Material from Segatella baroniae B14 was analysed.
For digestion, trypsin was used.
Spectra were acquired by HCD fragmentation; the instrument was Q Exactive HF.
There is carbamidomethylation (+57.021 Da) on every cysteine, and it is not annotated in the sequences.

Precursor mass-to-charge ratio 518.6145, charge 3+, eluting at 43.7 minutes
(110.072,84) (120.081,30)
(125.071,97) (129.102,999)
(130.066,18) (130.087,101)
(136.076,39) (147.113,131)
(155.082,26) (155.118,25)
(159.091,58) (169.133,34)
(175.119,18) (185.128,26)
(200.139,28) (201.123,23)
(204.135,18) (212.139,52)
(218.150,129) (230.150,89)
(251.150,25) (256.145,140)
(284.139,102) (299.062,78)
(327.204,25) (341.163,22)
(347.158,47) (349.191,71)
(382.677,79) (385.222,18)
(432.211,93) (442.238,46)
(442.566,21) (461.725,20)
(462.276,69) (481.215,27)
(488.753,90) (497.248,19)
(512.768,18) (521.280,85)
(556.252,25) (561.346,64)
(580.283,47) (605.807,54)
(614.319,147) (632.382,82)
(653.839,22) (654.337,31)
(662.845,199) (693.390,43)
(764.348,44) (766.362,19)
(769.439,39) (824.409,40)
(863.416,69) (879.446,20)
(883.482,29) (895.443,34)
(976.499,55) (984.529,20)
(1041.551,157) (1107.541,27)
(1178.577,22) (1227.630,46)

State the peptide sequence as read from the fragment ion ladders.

Neutral mass 1552.822 Da (precursor m/z 518.6145, 3+).

The y series goes from the C-terminus, and its starting value is water plus a proton (19.018):
y1 147.113: +128.095 = K
y2 218.150: +71.037 = A
y3 349.191: +131.041 = M
y4 462.276: +113.085 = L/I
y5 561.346: +99.070 = V
y6 632.382: +71.036 = A
y7 769.439: +137.057 = H
y8 883.482: +114.043 = N
y9 984.529: +101.047 = T
y10 1041.551: +57.022 = G
y11 1227.630: +186.079 = W
Mass difference, last y ion to MH+: 326.20 = an open gap

b series, N-terminal residue first, counted from a proton (1.007):
b2 230.150: +229.143 = maybe K + T; order not shown
b3 327.204: +97.054 = P

Sequence with mass gaps: (229.143 Da)PWGTNHAVLMAK. L = Leu or Ile.

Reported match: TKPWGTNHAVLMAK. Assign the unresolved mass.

- TK: calculated 229.143, observed 229.143
Whole peptide: calculated 1552.818 Da, measured 1552.822.

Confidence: 99%
Peak assignments:
m/z 147.113: y1
m/z 218.150: y2
m/z 349.191: y3
m/z 462.276: y4
m/z 561.346: y5
m/z 632.382: y6
m/z 769.439: y7
m/z 385.222: y7++
m/z 883.482: y8
m/z 984.529: y9
m/z 1041.551: y10
m/z 521.280: y10++
m/z 1227.630: y11
m/z 614.319: y11++
m/z 662.845: y12++
m/z 230.150: b2
m/z 327.204: b3
m/z 497.248: b9++
m/z 129.102: y1-H2O
m/z 130.087: y1-NH3
m/z 200.139: y2-H2O
m/z 201.123: y2-NH3
m/z 512.768: y10-NH3++
m/z 605.807: y11-NH3++
m/z 653.839: y12-H2O++
m/z 212.139: b2-H2O
m/z 256.145: internal PW-CO
m/z 284.139: internal PW
m/z 341.163: internal PWG
m/z 556.252: internal PWGTN
m/z 110.072: imm H
m/z 159.091: imm W
m/z 654.337: y12-H2O++ iso1